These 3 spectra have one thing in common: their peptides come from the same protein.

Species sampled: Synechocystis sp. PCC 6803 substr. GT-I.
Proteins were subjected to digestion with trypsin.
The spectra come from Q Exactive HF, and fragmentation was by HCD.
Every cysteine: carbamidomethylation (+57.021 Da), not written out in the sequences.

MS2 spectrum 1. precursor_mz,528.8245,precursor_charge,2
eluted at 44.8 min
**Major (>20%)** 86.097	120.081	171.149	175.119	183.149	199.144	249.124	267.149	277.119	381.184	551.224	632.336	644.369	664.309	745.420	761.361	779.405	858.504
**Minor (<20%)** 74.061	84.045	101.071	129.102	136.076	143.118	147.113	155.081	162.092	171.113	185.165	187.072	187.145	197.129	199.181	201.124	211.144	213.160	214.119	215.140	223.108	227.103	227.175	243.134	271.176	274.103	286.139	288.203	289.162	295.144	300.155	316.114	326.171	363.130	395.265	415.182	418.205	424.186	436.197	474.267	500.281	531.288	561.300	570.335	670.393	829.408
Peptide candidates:
  VVITLLENR 0.99
Identified fragments:
175.119,y(1)
289.162,y(2)
418.205,y(3)
531.288,y(4)
644.369,y(5)
745.420,y(6)
858.504,y(7)
199.144,b(2)
395.265,b(4)-H2O
171.149,a(2)
74.061,T immonium
84.045,E-H2O immonium
86.097,L/I immonium

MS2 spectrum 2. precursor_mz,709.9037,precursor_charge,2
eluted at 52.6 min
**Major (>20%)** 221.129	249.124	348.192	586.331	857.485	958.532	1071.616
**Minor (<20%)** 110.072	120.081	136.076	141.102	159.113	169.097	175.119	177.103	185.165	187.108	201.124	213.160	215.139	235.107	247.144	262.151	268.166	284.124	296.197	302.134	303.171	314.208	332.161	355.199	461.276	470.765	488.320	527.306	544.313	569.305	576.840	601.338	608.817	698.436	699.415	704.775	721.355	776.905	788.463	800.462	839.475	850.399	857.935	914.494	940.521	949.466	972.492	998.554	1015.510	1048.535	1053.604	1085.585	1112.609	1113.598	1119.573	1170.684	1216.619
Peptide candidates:
  TFVLTGTLPNLSR 0.99
Identified fragments:
175.119,y(1)
262.151,y(2)
586.331,y(5)
699.415,y(6)
800.462,y(7)
857.485,y(8)
958.532,y(9)
1071.616,y(10)
1170.684,y(11)
249.124,b(2)
348.192,b(3)
461.276,b(4)
569.305,y(5)-NH3
839.475,y(8)-H2O
940.521,y(9)-H2O
470.765,y(9)-H2O²⁺
1053.604,y(10)-H2O
527.306,y(10)-H2O²⁺
576.840,y(11)-H2O²⁺
544.313,b(5)-H2O
601.338,b(6)-H2O
221.129,a(2)
185.165,internal VL-CO
201.124,internal LS
213.160,internal VL
215.139,internal LT
247.144,internal FV
296.197,internal VLT-H2O
314.208,internal VLT
120.081,F immonium

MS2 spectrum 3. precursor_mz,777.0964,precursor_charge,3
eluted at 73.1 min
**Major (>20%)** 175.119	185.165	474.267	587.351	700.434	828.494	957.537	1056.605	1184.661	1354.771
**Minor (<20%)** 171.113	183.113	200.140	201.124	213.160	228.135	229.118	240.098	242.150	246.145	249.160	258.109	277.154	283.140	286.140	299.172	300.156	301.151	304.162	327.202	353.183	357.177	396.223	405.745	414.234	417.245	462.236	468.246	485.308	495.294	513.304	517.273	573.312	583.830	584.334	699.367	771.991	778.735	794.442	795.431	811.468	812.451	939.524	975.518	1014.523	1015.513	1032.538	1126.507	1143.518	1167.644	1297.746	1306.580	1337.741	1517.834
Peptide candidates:
  LVNSVADLYGLQVEQLLGLER 0.99
Identified fragments:
175.119,y(1)
304.162,y(2)
417.245,y(3)
474.267,y(4)
587.351,y(5)
700.434,y(6)
828.494,y(7)
957.537,y(8)
1056.605,y(9)
1184.661,y(10)
1297.746,y(11)
1354.771,y(12)
1517.834,y(13)
213.160,b(2)
327.202,b(3)
414.234,b(4)
513.304,b(5)
699.367,b(7)
812.451,b(8)
975.518,b(9)
1032.538,b(10)
811.468,y(7)-NH3
405.745,y(7)-H2O²⁺
939.524,y(8)-H2O
1167.644,y(10)-NH3
583.830,y(10)-H2O²⁺
1337.741,y(12)-NH3
396.223,b(4)-H2O
495.294,b(5)-H2O
794.442,b(8)-H2O
795.431,b(8)-NH3
1014.523,b(10)-H2O
1015.513,b(10)-NH3
185.165,a(2)
485.308,a(5)
171.113,internal VA
200.140,internal QV-CO
201.124,internal DL-CO
228.135,internal QV
229.118,internal DL
240.098,internal EQ-H2O
242.150,internal LQ
249.160,internal LY-CO
258.109,internal EQ
277.154,internal LY
283.140,internal VNS-H2O
286.140,internal VAD
299.172,internal GLQ
300.156,internal ADL
301.151,internal VNS
357.177,internal QVE
462.236,internal YGLQ

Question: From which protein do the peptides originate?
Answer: DNA ligase (ligA, P72588).

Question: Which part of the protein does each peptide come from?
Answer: VVITLLENR (456-464), LVNSVADLYGLQVEQLLGLER (465-485), TFVLTGTLPNLSR (600-612).

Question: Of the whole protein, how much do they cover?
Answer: They cover 43 of 669 residues (6%).